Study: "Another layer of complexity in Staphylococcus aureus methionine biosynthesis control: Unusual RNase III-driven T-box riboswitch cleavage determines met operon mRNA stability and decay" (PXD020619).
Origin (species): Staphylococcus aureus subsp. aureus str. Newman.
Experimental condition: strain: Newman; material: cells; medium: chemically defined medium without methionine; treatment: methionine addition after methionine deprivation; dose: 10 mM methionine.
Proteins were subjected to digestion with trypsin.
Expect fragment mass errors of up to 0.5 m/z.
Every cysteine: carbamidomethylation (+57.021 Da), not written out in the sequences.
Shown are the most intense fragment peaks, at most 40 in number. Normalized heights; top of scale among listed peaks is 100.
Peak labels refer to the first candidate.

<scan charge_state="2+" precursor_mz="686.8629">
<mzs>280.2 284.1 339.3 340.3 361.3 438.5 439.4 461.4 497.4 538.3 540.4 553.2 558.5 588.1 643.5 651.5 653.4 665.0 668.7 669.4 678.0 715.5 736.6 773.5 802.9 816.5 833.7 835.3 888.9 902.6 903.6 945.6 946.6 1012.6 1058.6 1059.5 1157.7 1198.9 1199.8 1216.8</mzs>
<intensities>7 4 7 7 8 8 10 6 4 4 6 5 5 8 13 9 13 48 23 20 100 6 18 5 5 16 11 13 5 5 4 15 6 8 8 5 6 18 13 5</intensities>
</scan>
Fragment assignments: b3-H2O = 280.2 | y3 = 361.3 | b5 = 540.4 | y10 2+ = 588.1 | prec-H2O 2+ = 678.0 | y6-NH3 = 715.5 | y7-NH3 = 816.5 | y7 = 833.7 | y8-NH3 = 945.6 | y8-NH3 M+1 = 946.6 | b9 = 1012.6 | y9-NH3 = 1058.6 | y9-NH3 M+1 = 1059.5 | y10-NH3 = 1157.7 | b11 = 1198.9 | b11 M+1 = 1199.8
Assignment: PTVIETTNRGER 90%
Theoretical neutral mass: 1371.7106 Da
Cleavages seen: 4 of 11
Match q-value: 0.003
Taxon: Staphylococcus aureus
Peptide ends: one end was not made by the enzyme
Order not shown by the fragments: P1-T2, V3-E5, T6-R9, G10-E11